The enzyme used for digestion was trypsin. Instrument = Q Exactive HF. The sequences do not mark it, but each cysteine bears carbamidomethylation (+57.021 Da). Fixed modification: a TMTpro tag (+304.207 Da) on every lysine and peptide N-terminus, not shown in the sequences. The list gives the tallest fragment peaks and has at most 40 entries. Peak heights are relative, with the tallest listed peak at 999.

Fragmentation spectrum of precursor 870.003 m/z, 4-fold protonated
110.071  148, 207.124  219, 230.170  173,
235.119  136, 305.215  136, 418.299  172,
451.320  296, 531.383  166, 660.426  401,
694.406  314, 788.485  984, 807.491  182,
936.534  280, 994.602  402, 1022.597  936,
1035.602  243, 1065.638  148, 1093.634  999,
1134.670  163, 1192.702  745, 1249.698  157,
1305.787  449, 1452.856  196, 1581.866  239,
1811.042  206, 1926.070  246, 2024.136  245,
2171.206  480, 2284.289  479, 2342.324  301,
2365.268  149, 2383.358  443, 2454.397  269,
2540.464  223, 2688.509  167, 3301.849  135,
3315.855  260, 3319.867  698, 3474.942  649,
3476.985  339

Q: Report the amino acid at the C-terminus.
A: Lysine (K).

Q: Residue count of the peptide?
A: Its length is 22 residues.

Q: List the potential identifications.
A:
#1 ILEQPHAVLFVDEKDVVEINEK (confidence 0.99)

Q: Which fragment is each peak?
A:
1093.634,b7+
788.485,b4+
1022.597,b6+
1192.702,b8+
1305.787,b9+
994.602,a6+
660.426,b3+
3476.985,parent+
694.406,y3+
451.320,y1+
936.534,y5+
1926.070,y11+
1035.602,y6+
207.124,internal PH-CO
1811.042,y10+
1452.856,b10+
807.491,y4+
418.299,b1+
531.383,b2+
1134.670,y7+
1249.698,y8+
110.071,imm H
1065.638,a7+
305.215,whole tag
235.119,internal PH

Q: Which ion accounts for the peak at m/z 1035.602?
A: Peak at m/z 1035.602, assigned y6+: the last 6 residues (VEINEK), charge 1+.

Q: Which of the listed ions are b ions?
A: b1, b2, b3, b4, b6, b7, b8, b9 and b10.

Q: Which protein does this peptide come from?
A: Ubiquitin carboxyl-terminal hydrolase CYLD (Cyld, Q66H62), residues 74 to 95.

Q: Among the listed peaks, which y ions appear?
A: y1, y3, y4, y5, y6, y7, y8, y10 and y11.